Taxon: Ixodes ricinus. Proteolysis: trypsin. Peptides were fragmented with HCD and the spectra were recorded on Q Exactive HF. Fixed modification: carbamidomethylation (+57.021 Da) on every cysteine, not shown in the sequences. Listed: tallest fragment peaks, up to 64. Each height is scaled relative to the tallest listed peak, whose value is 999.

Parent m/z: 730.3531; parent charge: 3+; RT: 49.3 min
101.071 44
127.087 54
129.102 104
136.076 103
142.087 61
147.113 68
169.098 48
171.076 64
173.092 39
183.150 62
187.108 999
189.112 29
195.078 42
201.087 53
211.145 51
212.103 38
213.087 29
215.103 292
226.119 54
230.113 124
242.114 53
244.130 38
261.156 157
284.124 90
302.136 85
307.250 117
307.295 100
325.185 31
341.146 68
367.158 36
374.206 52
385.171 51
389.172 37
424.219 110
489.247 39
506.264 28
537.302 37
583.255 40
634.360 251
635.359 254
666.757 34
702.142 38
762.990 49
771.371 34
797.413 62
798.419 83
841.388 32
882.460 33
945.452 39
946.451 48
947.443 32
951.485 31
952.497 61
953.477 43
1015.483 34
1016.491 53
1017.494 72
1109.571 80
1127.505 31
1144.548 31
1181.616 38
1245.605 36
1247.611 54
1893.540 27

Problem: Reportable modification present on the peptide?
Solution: Yes, the peptide bears oxidation on M13.

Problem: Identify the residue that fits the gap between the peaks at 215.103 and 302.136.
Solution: Observed 87.033, residue mass 87.032, matched to serine (S).

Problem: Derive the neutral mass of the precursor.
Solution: Mass (neutral) 2188.037 Da, computed as (m/z − 1.00728) × 3.

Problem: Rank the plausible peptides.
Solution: DVSTAETQLTQAM[Oxidation]YPLYNK, 0.99

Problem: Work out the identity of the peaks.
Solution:
| m/z | ion |
|---|---|
| 101.07 | immonium Q |
| 129.10 | y1-H2O+ |
| 136.08 | immonium Y |
| 147.11 | y1+ |
| 173.09 | int(TA) |
| 183.15 | int(PL-CO) |
| 187.11 | a2+ |
| 201.09 | int(AE) |
| 211.15 | int(PL) |
| 212.10 | int(TQ-H2O) |
| 215.10 | b2+ |
| 230.11 | int(TQ) |
| 244.13 | y2-NH3+ |
| 261.16 | y2+ |
| 284.12 | b3-H2O+ |
| 302.14 | b3+ |
| 374.21 | int(YPL) |
| 385.17 | b4-H2O+ |
| 424.22 | y3+ |
| 537.30 | y4+ |
| 634.36 | y5+ |
| 797.41 | y6+ |
| 945.45 | b9+ |
| 1015.48 | y8+ |
| 1245.61 | b12+ |

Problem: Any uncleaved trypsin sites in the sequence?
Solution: No, none.

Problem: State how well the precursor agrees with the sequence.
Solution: +0.8 ppm, based on a calculated m/z of 730.3525.

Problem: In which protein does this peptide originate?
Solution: Putative vitellogenin (A0A6B0VFW3), residues 954 to 972; the same sequence is also encoded elsewhere (other genes: 4).

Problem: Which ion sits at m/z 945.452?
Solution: At m/z 945.452: b9+, corresponding to the first 9 residues (DVSTAETQL), charge 1+.